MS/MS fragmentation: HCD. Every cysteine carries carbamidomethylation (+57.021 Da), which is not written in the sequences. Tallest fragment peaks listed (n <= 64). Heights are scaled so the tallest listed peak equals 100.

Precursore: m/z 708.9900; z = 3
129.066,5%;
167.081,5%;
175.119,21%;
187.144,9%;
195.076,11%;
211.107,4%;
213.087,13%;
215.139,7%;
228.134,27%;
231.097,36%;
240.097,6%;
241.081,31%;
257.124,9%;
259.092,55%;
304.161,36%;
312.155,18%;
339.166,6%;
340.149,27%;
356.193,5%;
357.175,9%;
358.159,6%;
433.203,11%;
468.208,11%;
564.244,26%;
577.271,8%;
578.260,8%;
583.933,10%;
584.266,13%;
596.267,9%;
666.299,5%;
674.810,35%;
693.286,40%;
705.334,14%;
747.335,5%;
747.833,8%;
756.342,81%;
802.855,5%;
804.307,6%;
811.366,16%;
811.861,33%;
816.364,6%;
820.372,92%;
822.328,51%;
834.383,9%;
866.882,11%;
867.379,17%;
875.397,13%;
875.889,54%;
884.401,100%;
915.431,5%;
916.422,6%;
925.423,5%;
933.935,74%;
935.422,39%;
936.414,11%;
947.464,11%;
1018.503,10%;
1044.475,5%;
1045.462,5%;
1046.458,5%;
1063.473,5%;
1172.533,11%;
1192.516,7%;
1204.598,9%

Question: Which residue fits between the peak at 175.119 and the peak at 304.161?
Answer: Between the peaks lies a gap of 129.042, matching glutamate (E), for which the residue mass is 129.043.

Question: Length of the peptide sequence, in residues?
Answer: 16 residues.

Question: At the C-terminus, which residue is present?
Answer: Arginine, written R.

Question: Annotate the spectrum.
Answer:
ion	m/z
y1+	175.12
int(VQ)	228.13
a2+	231.10
b2-H2O+	241.08
int(QQ)	257.12
b2+	259.09
y2+	304.16
int(EVQ-H2O)	339.17
b3-H2O+	340.15
int(VQQ)	356.19
int(EVQ)	357.18
b3+	358.16
y3+	433.20
y7++	468.21
y4+	564.24
int(QYRE)	577.27
b5-H2O+	596.27
y10-NH3++	666.30
y10++	674.81
y5+	693.29
y11-H2O++	747.34
y11-NH3++	747.83
y11++	756.34
y12-H2O++	811.37
y12-NH3++	811.86
y12++	820.37
y6+	822.33
y13-H2O++	875.40
y13-NH3++	875.89
y13++	884.40
b7-H2O+	915.43
b7-NH3+	916.42
y14-NH3++	925.42
y14++	933.94
b8-H2O+	1044.48
b8-NH3+	1045.46
b8-NH3+ iso1	1046.46
y8+	1063.47
b9-H2O+	1172.53
y9+	1192.52

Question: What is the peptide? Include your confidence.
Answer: EEVQQYREQLEEMEER
P(correct): 0.99

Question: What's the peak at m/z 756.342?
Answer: That peak, m/z 756.342, is y11++: the last 11 residues (YREQLEEMEER), charge 2+.

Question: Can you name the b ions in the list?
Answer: b2 and b3.